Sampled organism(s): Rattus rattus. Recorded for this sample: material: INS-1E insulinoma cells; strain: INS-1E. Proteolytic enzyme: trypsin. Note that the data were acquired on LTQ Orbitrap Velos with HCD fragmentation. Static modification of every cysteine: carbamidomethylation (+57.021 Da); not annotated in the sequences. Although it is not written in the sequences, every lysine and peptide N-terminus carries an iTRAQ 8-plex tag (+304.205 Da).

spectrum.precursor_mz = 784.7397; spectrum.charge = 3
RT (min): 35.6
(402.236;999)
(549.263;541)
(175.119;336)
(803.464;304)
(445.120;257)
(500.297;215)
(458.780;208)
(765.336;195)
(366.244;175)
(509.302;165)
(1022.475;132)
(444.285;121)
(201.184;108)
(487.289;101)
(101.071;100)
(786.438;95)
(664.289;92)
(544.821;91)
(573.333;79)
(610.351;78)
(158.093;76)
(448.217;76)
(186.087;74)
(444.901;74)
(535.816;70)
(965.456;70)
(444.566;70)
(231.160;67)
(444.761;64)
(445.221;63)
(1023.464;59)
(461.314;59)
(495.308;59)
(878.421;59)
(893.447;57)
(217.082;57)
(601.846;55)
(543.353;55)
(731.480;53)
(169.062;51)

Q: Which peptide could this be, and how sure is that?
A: RVQDLTAGGQGSLTDTGSER (prob. 0.99)

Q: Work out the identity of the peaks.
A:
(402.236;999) [b4²⁺]
(549.263;541) [y5]
(175.119;336) [y1]
(803.464;304) [b4]
(445.120;257) [n/a]
(500.297;215) [b6-H2O²⁺]
(458.780;208) [b5²⁺]
(765.336;195) [y7]
(366.244;175) [n/a]
(509.302;165) [b6²⁺]
(1022.475;132) [y10]
(444.285;121) [n/a]
(201.184;108) [n/a]
(487.289;101) [n/a]
(101.071;100) [imm Q]
(786.438;95) [b4-NH3]
(664.289;92) [y6]
(544.821;91) [b7²⁺]
(573.333;79) [b8²⁺]
(610.351;78) [n/a]
(158.093;76) [y1-NH3]
(448.217;76) [y4]
(186.087;74) [int GQ]
(444.901;74) [n/a]
(535.816;70) [b7-H2O²⁺]
(965.456;70) [y9]
(444.566;70) [n/a]
(231.160;67) [b1²⁺]
(444.761;64) [n/a]
(445.221;63) [n/a]
(1023.464;59) [y10 iso1]
(461.314;59) [b1]
(495.308;59) [n/a]
(878.421;59) [y8]
(893.447;57) [n/a]
(217.082;57) [int TD]
(601.846;55) [b9²⁺]
(543.353;55) [b2-NH3]
(731.480;53) [n/a]
(169.062;51) [n/a]

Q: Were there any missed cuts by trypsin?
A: Uncut after R1; total 1.

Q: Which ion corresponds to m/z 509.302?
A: m/z 509.302 = b6²⁺; the first 6 residues (RVQDLT), charge 2+.